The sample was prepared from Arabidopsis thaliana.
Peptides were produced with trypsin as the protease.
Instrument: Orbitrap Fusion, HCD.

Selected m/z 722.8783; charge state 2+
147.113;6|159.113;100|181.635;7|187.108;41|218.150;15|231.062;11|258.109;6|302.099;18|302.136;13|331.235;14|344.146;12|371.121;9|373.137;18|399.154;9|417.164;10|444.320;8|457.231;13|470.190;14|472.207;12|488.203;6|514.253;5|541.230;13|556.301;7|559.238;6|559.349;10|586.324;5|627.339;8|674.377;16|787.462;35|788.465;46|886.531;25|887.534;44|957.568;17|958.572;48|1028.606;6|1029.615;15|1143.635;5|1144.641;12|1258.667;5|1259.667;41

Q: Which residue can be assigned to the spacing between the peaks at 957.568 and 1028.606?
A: The separation is 71.038, consistent with alanine (A) at residue mass 71.037.

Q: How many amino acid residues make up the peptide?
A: It has 14 residues.

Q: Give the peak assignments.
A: 147.113 -> y1, 159.113 -> a2, 187.108 -> b2, 218.150 -> y2, 231.062 -> int. DD, 258.109 -> int. DAA, 302.099 -> int. DDA, 302.136 -> b3, 331.235 -> y3, 344.146 -> int. IDD, 373.137 -> int. DDAA, 399.154 -> b4-H2O, 417.164 -> b4, 444.320 -> y4, 457.231 -> int. IDDL, 470.190 -> b5-H2O, 488.203 -> b5, 541.230 -> b6-H2O, 559.238 -> b6, 559.349 -> y5, 674.377 -> y6, 787.462 -> y7, 886.531 -> y8, 957.568 -> y9, 1028.606 -> y10, 1143.635 -> y11, 1258.667 -> y12

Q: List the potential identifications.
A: SVDDAAVIDDLIAK (prob. 0.99)

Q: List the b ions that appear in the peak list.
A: b2, b3, b4, b5 and b6.

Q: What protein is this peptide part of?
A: Ubiquitin-activating enzyme E1 1 (UBA1, P93028), residues 848 to 861; it is shared, with other genes numbering 2.

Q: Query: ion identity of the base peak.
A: m/z: 159.113 | Ion: a2 | Description: the first 2 residues (SV), charge 1+, minus CO